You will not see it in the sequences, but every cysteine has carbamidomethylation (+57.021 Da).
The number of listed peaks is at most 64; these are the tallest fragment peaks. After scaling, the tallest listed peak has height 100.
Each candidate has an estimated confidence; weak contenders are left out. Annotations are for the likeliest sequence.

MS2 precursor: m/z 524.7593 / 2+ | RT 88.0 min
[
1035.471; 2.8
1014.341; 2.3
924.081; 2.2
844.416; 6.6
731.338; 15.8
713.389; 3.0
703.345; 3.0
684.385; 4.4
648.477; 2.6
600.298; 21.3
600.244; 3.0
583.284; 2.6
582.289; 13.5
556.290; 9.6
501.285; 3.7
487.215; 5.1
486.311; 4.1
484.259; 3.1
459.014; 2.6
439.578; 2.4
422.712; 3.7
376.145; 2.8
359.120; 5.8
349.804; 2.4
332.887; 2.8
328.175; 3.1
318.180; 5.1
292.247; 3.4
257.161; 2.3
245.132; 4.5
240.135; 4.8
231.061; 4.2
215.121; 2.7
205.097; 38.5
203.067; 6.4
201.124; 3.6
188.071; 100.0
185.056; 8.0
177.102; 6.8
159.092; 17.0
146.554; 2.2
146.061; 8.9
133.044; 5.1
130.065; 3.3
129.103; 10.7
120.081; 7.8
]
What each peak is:
159.092: W immonium
203.067: a2
205.097: y1
231.061: b2
318.180: y2
359.120: b3
422.712: b7^2+
486.311: internal-KLMI
487.215: b4
501.285: internal-QKLM
582.289: b5-H2O
600.298: b5
703.345: a6
731.338: b6
844.416: b7
Candidate: DDQKLMIW
Probability: 99%
Close rivals: -
PTMs: none; Elemental formula: C47H73N11O14S; Calculated mass: 1047.5059 Da; Error: -1.8 ppm; Share of listed intensity explained: 41%; Bonds covered: 6 of 7; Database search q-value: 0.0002; Protein: Probable histone-binding protein Caf1 (LOC113509042, A0A7E5X604); Protein positions: 250-257; Taxon: Trichoplusia ni; Precursor neutral mass: 1047.504 Da

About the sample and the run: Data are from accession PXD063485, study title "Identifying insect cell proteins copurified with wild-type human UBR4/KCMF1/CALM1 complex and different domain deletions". The sample derives from Trichoplusia ni. Sample details: strain: High Five cells; material: purified recombinant human UBR4/KCMF1/CALM1 complex with copurified insect proteins; extract: HisTrap affinity and size-exclusion purification. Enzyme used for proteolysis: Asp-N. Spectra from Orbitrap Exploris 480, fragmentation method HCD.